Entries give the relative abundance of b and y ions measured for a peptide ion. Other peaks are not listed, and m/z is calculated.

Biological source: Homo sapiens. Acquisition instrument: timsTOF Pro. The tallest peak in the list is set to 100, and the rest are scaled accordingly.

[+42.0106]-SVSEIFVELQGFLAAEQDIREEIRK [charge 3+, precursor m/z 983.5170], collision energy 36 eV
- 316.15 [60] [b3+]
- 445.19 [40] [b4+]
- 472.29 [100] [y7++]
- 558.28 [58] [b5+]
- 693.87 [58] [y11++]
- 705.35 [49] [b6+]
- 785.93 [69] [y13++]
- 804.41 [73] [b7+]
- 859.47 [61] [y14++]
- 887.98 [47] [y15++]
- 933.46 [28] [b8+]
- 1008.55 [69] [y17++]
- 1046.54 [42] [b9+]
- 1122.60 [50] [y19++]
- 1196.14 [66] [y20++]
- 1231.62 [56] [b11+]
- 1252.68 [49] [y21++]

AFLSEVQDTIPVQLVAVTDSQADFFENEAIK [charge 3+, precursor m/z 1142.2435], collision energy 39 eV
- 574.32 [31] [y5+]
- 647.34 [36] [b6+]
- 703.36 [37] [y6+]
- 850.43 [25] [y7+]
- 890.43 [100] [b8+]
- 991.47 [39] [b9+]
- 1104.56 [51] [b10+]
- 1112.53 [21] [y9+]
- 1183.56 [23] [y10+]
- 1311.62 [29] [y11+]

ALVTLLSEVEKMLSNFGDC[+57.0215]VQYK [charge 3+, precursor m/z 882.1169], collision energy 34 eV
- 284.20 [84] [b3+]
- 385.24 [67] [b4+]
- 498.33 [100] [b5+]
- 537.30 [65] [y4+]
- 1074.01 [56] [y18++]
- 1130.55 [64] [y19++]
- 1181.08 [28] [y20++]
- 1249.62 [72] [b22++]

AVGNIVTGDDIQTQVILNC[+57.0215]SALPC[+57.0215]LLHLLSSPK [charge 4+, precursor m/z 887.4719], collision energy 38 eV
- 554.33 [27] [b6+]
- 632.86 [100] [y11++]
- 655.38 [33] [b7+]
- 827.43 [38] [b9+]
- 848.45 [32] [y15++]
- 905.47 [62] [y16++]
- 942.45 [55] [b10+]
- 1055.54 [61] [b11+]
- 1068.09 [44] [y19++]
- 1183.60 [49] [b12+]

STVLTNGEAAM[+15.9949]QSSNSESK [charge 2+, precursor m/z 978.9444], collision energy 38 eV
- 363.19 [32] [y3+]
- 450.22 [90] [y4+]
- 502.29 [36] [b5+]
- 616.33 [34] [b6+]
- 673.35 [48] [b7+]
- 738.33 [100] [y7+]
- 802.39 [35] [b8+]
- 873.43 [53] [b9+]
- 944.47 [61] [b10+]
- 1013.42 [40] [y9+]
- 1084.46 [34] [y10+]
- 1091.50 [6] [b11+]
- 1155.49 [41] [y11+]

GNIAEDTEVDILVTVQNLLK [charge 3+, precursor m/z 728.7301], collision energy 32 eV
- 285.16 [100] [b3+]
- 487.32 [45] [y4+]
- 615.38 [77] [y5+]
- 714.45 [82] [y6+]
- 815.50 [72] [y7+]
- 914.57 [10] [y8+]
- 1027.65 [59] [y9+]
- 1044.45 [85] [b10+]
- 1270.62 [58] [b12+]

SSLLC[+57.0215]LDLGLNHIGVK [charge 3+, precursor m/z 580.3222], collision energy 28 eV
- 288.16 [26] [b3+]
- 303.20 [54] [y3+]
- 401.24 [34] [b4+]
- 416.29 [26] [y4+]
- 667.39 [19] [y6+]
- 669.86 [100] [y12++]
- 726.41 [22] [y13++]
- 780.47 [33] [y7+]
- 837.49 [23] [y8+]
- 950.58 [35] [y9+]
- 1065.61 [48] [y10+]
- 1178.69 [27] [y11+]

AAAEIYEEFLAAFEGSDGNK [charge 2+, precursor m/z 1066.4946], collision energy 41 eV
- 456.25 [40] [b5+]
- 520.24 [95] [y5+]
- 577.26 [77] [y6+]
- 619.31 [100] [b6+]
- 706.30 [75] [y7+]
- 748.35 [67] [b7+]
- 853.37 [58] [y8+]
- 924.41 [70] [y9+]
- 995.44 [44] [y10+]
- 1024.46 [63] [b9+]
- 1108.53 [68] [y11+]
- 1137.55 [53] [b10+]
- 1384.64 [25] [y13+]

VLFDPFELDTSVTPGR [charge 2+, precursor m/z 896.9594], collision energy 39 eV
- 329.19 [100] [y3+]
- 360.23 [51] [b3+]
- 430.24 [36] [y4+]
- 475.26 [31] [b4+]
- 529.31 [26] [y5+]
- 572.31 [40] [b5+]
- 616.34 [34] [y6+]
- 717.39 [21] [y7+]
- 719.38 [50] [b6+]
- 832.42 [70] [y8+]
- 848.42 [43] [b7+]
- 945.50 [30] [y9+]
- 961.50 [4] [b8+]
- 1074.54 [19] [y10+]
- 1076.53 [16] [b9+]
- 1221.61 [42] [y11+]
- 1318.66 [38] [y12+]
- 1433.69 [10] [y13+]

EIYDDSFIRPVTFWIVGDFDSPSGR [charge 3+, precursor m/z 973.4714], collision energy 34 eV
- 416.23 [46] [y4+]
- 503.26 [58] [y5+]
- 518.74 [100] [y10++]
- 618.28 [30] [y6+]
- 636.25 [59] [b5+]
- 668.32 [78] [y12++]
- 723.28 [25] [b6+]
- 765.35 [28] [y7+]
- 792.38 [54] [y14++]
- 870.35 [31] [b7+]
- 880.38 [25] [y8+]
- 885.43 [51] [b14++]
- 890.44 [77] [y16++]
- 937.40 [36] [y9+]
- 941.97 [29] [b15++]
- 968.49 [64] [y17++]
- 983.44 [11] [b8+]
- 991.51 [46] [b16++]
- 1020.02 [47] [b17++]
- 1036.47 [52] [y10+]
- 1077.53 [40] [b18++]
- 1098.57 [65] [y19++]
- 1139.54 [17] [b9+]
- 1149.55 [28] [y11+]
- 1208.58 [27] [b20++]
- 1335.63 [5] [y12+]

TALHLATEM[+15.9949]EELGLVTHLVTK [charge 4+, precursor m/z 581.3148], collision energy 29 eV
- 455.79 [7] [y8++]
- 484.30 [61] [y9++]
- 540.84 [100] [y10++]
- 597.37 [37] [y5+]
- 605.36 [21] [y11++]
- 607.36 [50] [b6+]
- 669.89 [85] [y12++]
- 797.49 [49] [y7+]
- 837.45 [29] [b8+]
- 967.59 [73] [y9+]

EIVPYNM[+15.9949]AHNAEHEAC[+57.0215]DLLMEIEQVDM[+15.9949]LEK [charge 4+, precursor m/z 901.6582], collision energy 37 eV
- 243.13 [6] [b2+]
- 560.78 [54] [y9++]
- 625.30 [17] [y10++]
- 651.30 [63] [y5+]
- 693.31 [58] [b12++]
- 750.37 [59] [y6+]
- 826.36 [62] [b14++]
- 861.42 [27] [y14++]
- 878.43 [7] [y7+]
- 941.90 [35] [b16++]
- 999.41 [23] [b17++]
- 1007.47 [41] [y8+]
- 1055.95 [100] [b18++]
- 1112.49 [75] [b19++]
- 1120.56 [5] [y9+]

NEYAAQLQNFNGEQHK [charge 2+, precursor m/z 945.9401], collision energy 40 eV
- 407.16 [100] [b3+]
- 412.23 [48] [y3+]
- 478.19 [53] [b4+]
- 549.23 [50] [b5+]
- 598.29 [66] [y5+]
- 790.37 [40] [b7+]
- 973.45 [61] [y8+]
- 1101.51 [30] [y9+]

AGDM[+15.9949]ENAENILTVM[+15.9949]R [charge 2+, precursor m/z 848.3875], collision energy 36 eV
- 322.15 [42] [y2+]
- 391.13 [33] [b4+]
- 421.22 [51] [y3+]
- 520.17 [46] [b5+]
- 522.27 [100] [y4+]
- 634.21 [36] [b6+]
- 635.35 [74] [y5+]
- 705.25 [24] [b7+]
- 748.44 [40] [y6+]
- 834.29 [30] [b8+]
- 862.48 [37] [y7+]
- 948.34 [25] [b9+]
- 991.52 [31] [y8+]
- 1061.42 [12] [b10+]
- 1062.56 [31] [y9+]
- 1174.50 [27] [b11+]
- 1176.60 [36] [y10+]
- 1275.55 [26] [b12+]